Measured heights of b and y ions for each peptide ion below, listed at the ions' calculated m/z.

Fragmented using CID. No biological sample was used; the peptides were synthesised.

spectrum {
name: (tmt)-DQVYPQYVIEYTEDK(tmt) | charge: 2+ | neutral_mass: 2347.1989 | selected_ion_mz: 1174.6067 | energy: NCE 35
345.197, 60 = b1
376.276, 140 = y1
473.256, 220 = b2
491.303, 50 = y2
572.324, 250 = b3
620.345, 40 = y3
721.393, 40 = y4
735.387, 559 = b4
807.417, 10 = y11²⁺
832.440, 20 = b5
884.456, 190 = y5
888.948, 30 = y12²⁺
960.499, 80 = b6
1002.512, 10 = y14²⁺
1013.499, 160 = y6
1123.562, 100 = b7
1126.583, 180 = y7
1222.631, 120 = b8
1225.651, 140 = y8
1335.715, 140 = b9
1388.715, 100 = y9
1464.757, 140 = b10
1516.773, 40 = y10
1613.826, 999 = y11
1627.821, 70 = b11
1728.868, 20 = b12
1776.889, 260 = y12
1857.911, 50 = b13
1875.958, 50 = y13
1972.938, 220 = b14
}

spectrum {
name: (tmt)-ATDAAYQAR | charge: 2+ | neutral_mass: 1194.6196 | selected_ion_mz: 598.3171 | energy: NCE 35
175.119, 50 = y1
301.207, 70 = b1
340.180, 10 = y6²⁺
374.215, 40 = y3
402.255, 40 = b2
448.217, 20 = y8²⁺
517.282, 959 = b3
537.278, 70 = y4
588.319, 699 = b4
608.315, 40 = y5
659.356, 380 = b5
679.352, 999 = y6
794.379, 90 = y7
822.419, 180 = b6
895.427, 140 = y8
950.478, 160 = b7
1021.515, 190 = b8
}

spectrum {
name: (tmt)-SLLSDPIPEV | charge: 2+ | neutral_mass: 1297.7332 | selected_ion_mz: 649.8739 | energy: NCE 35
344.182, 599 = y3
543.370, 10 = b3
554.318, 40 = y5
630.402, 10 = b4
745.429, 50 = b5
955.566, 999 = b7
}